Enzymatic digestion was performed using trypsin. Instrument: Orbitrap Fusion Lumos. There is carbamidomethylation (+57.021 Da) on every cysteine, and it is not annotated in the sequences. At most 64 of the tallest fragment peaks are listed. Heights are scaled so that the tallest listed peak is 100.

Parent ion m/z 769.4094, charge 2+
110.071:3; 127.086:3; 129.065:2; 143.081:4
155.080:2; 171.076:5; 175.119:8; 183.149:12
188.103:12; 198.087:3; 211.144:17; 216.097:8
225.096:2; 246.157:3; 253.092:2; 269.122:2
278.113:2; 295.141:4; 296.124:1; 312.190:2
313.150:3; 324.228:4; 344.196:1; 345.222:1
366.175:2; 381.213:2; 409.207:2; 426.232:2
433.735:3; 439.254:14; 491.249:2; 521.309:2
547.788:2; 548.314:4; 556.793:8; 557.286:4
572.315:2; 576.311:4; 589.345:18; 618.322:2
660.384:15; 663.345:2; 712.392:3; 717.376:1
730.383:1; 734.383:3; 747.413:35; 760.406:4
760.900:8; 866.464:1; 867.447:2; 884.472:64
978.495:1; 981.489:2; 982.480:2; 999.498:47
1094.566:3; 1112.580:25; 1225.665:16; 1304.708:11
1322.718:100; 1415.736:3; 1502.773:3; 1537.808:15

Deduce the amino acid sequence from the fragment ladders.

The precursor's neutral mass is 1536.804 Da, given m/z 769.4094 and charge 2+.

y ladder from the C-terminus, baseline water + proton = 19.018:
y1 175.119: +156.101 = R
y2 246.157: +71.038 = A
y3 345.222: +99.065 = V
y5 589.345: +244.123 = maybe F + P, or L/I + M; order not shown
y6 660.384: +71.039 = A
y7 747.413: +87.029 = S
y8 884.472: +137.059 = H
y9 999.498: +115.026 = D
y10 1112.580: +113.082 = L/I
y11 1225.665: +113.085 = L/I
y12 1322.718: +97.053 = P
MH+ - last y ion: 215.09 = maybe N + T, or Q + S; order not shown

b ladder, starting at 1.007 for a proton, read from the N-terminus:
b2 216.097: +215.090 = maybe N + T, or Q + S; order not shown
b3 313.150: +97.053 = P
b4 426.232: +113.082 = L/I

The steps fix {215.090}PLLDHSA{244.123}VAR, where a mass stands for residues that they leave open. Leu and Ile weigh the same, so both are written L.

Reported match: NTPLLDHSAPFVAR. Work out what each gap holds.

Gap 215.090 -> NT (215.091)
Gap 244.123 -> PF (244.121)
The whole peptide comes to 1536.805 Da, against 1536.804 measured.

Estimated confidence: 0.99
Assignments: 175.119 = y1; 246.157 = y2; 345.222 = y3; 589.345 = y5; 660.384 = y6; 747.413 = y7; 884.472 = y8; 999.498 = y9; 1112.580 = y10; 556.793 = y10++; 1225.665 = y11; 1322.718 = y12; 712.392 = y13++; 216.097 = b2; 313.150 = b3; 426.232 = b4; 572.315 = y5-NH3; 730.383 = y7-NH3; 866.464 = y8-H2O; 867.447 = y8-NH3; 433.735 = y8-H2O++; 981.489 = y9-H2O; 982.480 = y9-NH3; 491.249 = y9-H2O++; 1094.566 = y10-H2O; 547.788 = y10-H2O++; 1304.708 = y12-H2O; 198.087 = b2-H2O; 295.141 = b3-H2O; 296.124 = b3-NH3; 409.207 = b4-NH3; 521.309 = b5-H2O; 188.103 = a2; 760.406 = p-H2O++; 760.900 = p-NH3++; 1537.808 = p; 183.149 = PL-CO internal; 211.144 = PL internal; 225.096 = HS internal; 253.092 = DH internal; 312.190 = TPL internal; 324.228 = PLL internal; 344.196 = PFV internal; 366.175 = LDH internal; 439.254 = PLLD internal; 576.311 = PLLDH internal; 663.345 = PLLDHS internal; 110.071 = imm H